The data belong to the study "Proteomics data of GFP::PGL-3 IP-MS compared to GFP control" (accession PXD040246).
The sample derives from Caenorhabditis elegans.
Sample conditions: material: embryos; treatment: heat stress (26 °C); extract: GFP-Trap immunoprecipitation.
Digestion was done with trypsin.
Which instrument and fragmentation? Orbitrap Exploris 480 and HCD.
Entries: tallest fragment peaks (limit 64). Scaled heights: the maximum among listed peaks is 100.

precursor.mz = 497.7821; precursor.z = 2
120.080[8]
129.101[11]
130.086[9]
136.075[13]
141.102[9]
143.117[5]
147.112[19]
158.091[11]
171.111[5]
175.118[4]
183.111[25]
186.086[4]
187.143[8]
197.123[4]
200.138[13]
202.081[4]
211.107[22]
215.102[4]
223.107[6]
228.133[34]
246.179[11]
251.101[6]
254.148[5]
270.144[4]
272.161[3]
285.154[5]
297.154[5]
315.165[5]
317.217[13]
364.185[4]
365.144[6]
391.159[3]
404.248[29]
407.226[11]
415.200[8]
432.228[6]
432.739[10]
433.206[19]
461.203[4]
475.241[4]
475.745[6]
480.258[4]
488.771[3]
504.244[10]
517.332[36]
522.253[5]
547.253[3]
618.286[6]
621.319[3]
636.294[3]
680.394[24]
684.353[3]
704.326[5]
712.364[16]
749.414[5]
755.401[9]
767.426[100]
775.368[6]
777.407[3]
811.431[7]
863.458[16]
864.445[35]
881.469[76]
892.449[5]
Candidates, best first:
- INSYLSAVK (prob. 99%)
PTMs: none; Monoisotopic mass: 993.5495 Da; Intensity explained: 70%; From protein: Bromo domain-containing protein (bet-2, Q20947); Position in protein: 690-698; Species: Caenorhabditis elegans; Measured neutral mass: 993.550 Da
Matched peaks: y1 at 147.11; y2 at 246.18; y3 at 317.22; y4 at 404.25; y5 at 517.33; y6 at 680.39; y7 at 767.43; y8 at 881.47; b2 at 228.13; b3 at 315.17; y1-H2O at 129.10; y1-NH3 at 130.09; y7-H2O at 749.41; y8-H2O at 863.46; y8-NH3 at 864.45; y8-H2O^2 at 432.23; b2-NH3 at 211.11; b3-H2O at 297.15; b4-NH3 at 461.20; a2 at 200.14; precursor-H2O^2 at 488.77; int(AV-CO) at 143.12; int(AV) at 171.11; int(NS) at 202.08; int(SY-CO) at 223.11; int(SY) at 251.10; int(LSA-H2O) at 254.15; int(LSA) at 272.16; int(SYL) at 364.19; int(NSY) at 365.14; imm. Y at 136.08